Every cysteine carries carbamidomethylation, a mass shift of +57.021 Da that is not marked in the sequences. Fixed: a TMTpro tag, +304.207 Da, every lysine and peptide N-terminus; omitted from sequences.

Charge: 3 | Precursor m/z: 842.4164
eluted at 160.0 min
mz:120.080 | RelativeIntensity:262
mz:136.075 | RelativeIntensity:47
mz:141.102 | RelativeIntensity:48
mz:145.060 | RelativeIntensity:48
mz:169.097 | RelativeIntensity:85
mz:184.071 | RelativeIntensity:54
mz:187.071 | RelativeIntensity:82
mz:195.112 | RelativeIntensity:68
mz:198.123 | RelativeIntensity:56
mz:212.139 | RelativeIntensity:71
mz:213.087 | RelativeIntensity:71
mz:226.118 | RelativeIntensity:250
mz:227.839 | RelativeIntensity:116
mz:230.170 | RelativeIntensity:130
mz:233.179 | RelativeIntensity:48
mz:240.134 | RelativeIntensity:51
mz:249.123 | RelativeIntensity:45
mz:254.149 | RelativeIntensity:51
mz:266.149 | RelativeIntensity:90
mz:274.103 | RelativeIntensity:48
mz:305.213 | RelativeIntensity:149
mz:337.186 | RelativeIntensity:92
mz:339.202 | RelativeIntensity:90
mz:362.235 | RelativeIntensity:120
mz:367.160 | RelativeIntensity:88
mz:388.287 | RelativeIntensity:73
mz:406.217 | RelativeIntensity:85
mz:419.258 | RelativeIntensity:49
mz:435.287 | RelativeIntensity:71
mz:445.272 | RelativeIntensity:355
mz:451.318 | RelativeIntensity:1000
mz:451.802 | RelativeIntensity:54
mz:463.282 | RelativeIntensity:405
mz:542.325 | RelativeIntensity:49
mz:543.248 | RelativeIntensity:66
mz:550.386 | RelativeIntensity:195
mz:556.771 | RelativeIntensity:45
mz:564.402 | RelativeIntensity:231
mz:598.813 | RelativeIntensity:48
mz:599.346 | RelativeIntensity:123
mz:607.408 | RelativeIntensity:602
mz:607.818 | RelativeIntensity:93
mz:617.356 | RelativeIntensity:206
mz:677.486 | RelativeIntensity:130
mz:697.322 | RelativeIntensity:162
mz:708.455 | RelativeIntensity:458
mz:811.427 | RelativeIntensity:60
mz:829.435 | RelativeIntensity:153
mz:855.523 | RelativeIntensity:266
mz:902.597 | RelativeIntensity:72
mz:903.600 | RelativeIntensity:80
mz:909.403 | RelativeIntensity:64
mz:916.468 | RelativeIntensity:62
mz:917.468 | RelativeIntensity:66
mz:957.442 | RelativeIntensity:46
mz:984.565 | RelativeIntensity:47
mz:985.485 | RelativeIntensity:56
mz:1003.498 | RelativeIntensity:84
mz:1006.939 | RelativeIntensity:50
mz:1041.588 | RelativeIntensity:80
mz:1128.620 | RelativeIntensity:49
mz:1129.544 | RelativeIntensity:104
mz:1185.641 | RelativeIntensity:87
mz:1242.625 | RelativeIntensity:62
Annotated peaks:
mz,ion
451.32,y1
607.41,y3
708.46,y4
463.28,b2
445.27,b2-H2O
855.52,y5
120.08,immonium F
617.36,b4
550.39,y2
829.44,b6
305.21,whole tag
599.35,b4-H2O
362.24,b1
1129.54,b10-H3PO4
367.16,int(PGPD)
1185.64,y9
1003.50,b8
187.07,int(GE)
1041.59,y7
213.09,int(PD)
435.29,a2
917.47,b7 iso1
1242.63,b11-H3PO4
916.47,b7
811.43,b6-H2O
985.49,b8-H2O
542.33,b3-H2O
419.26,y5-H2O(2+)
1128.62,y8
145.06,int(SG)
274.10,int(SGE)
984.57,y6
249.12,int(FT)
Suggested sequence: GTPGPDSSGS(+79.97)LGSGEFTGVK
P(correct): 0.75
Next best: GT(+79.97)PGPDSSGSLGSGEFTGVK (confidence 0.15); GTPGPDSS(+79.97)GSLGSGEFTGVK (confidence 0.10)
Positional isomers that this scan does not fully resolve.
From protein: Epidermal growth factor receptor substrate 15-like 1 (EPS15L1, Q9UBC2)
Organism: Homo sapiens
Precursor neutral mass: 2524.227 Da

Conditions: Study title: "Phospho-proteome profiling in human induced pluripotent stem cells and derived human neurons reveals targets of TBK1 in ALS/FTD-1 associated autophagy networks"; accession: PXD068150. This sample is of Homo sapiens origin. The peptides result from digestion with trypsin. Which fragmentation method? HCD.